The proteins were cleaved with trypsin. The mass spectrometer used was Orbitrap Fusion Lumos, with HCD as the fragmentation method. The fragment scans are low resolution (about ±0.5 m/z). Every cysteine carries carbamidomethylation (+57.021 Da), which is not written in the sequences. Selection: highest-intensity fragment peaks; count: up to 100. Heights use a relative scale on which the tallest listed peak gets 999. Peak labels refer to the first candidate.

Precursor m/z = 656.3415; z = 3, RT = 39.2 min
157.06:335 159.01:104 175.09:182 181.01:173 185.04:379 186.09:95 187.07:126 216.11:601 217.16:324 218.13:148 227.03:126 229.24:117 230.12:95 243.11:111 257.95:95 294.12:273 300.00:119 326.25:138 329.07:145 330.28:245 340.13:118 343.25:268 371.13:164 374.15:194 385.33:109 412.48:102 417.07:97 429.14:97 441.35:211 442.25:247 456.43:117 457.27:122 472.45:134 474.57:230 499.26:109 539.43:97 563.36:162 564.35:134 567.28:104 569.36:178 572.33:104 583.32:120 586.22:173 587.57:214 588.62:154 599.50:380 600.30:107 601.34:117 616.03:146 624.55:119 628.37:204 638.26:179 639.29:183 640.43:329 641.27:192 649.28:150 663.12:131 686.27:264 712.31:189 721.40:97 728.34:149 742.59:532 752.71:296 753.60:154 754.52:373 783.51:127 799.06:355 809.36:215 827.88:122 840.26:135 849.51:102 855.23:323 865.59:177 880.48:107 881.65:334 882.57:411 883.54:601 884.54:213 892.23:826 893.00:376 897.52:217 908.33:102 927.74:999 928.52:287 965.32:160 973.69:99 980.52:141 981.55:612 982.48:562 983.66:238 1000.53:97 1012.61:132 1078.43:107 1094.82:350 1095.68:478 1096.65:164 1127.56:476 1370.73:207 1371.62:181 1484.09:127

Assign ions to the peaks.
294.12 y2 +FK, 441.35 y3 +F, 599.50 y5 +SA, 783.51 y7 +AL, 897.52 y8 +N, 1012.61 y9 +D, 1127.56 y10 +D, 1370.73 y12 +DK, 742.59 y13++ +L, 799.06 y14++ +I, 892.23 y16++ +GE, 927.74 y17++ +A, 185.04 b2 +IA, 371.13 b4 +GE, 728.34 b14++, 880.48 y8-NH3, 157.06 a2, 628.37 y11++ or b12++, 712.31 y6 or b7, 600.30 y5 isotope, 1371.62 y12 isotope

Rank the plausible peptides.
IAGEILDKDDNALSAFFK (99%)

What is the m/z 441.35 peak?
Ion y3 is the peak at m/z 441.35: the last 3 residues (FFK), charge 1+.

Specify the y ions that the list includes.
y2, y3, y5, y7, y8, y9, y10, y12, y13, y14, y16 and y17.

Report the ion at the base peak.
Identity of m/z 927.74: y17++ - the last 17 residues (AGEILDKDDNALSAFFK), charge 2+.

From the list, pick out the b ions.
b2, b4 and b14.